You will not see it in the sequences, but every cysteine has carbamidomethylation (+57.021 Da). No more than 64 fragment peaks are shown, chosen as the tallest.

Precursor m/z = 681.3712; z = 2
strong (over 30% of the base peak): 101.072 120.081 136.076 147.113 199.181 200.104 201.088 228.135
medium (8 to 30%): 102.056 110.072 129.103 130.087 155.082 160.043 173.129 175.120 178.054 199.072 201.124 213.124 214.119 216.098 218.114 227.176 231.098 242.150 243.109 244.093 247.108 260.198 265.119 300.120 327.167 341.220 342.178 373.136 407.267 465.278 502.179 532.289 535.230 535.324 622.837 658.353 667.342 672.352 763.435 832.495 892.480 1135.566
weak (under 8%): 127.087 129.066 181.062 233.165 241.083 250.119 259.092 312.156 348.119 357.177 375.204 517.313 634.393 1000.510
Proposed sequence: IINEEEVQFLK
Confidence in the match: 99%
Modifications: none
Formula: C62H100N14O20
Mass error: +2.9 ppm
Matched intensity: 42%
Cleavages seen: 9 of 10
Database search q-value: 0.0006
Specificity: one end was not made by the enzyme
Peak annotations: 147.113 [y(1)]; 260.198 [y(2)]; 407.267 [y(3)]; 535.324 [y(4)]; 634.393 [y(5)]; 763.435 [y(6)]; 892.480 [y(7)]; 1135.566 [y(9)]; 227.176 [b(2)]; 341.220 [b(3)]; 129.103 [y(1)-H2O]; 130.087 [y(1)-NH3]; 517.313 [y(4)-H2O]; 199.181 [a(2)]; 357.177 [INE internal]; 373.136 [NEE internal]; 375.204 [VQF internal]; 502.179 [NEEE internal]; 101.072 [Q immonium]; 102.056 [E immonium]; 120.081 [F immonium]

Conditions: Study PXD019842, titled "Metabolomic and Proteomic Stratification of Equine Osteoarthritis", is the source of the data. The sample analysed here came from Equus caballus. Experimental condition: material: synovial fluid; extract: ProteoMiner depleted. The peptides result from digestion with trypsin. Mass spectrometer used: Q Exactive.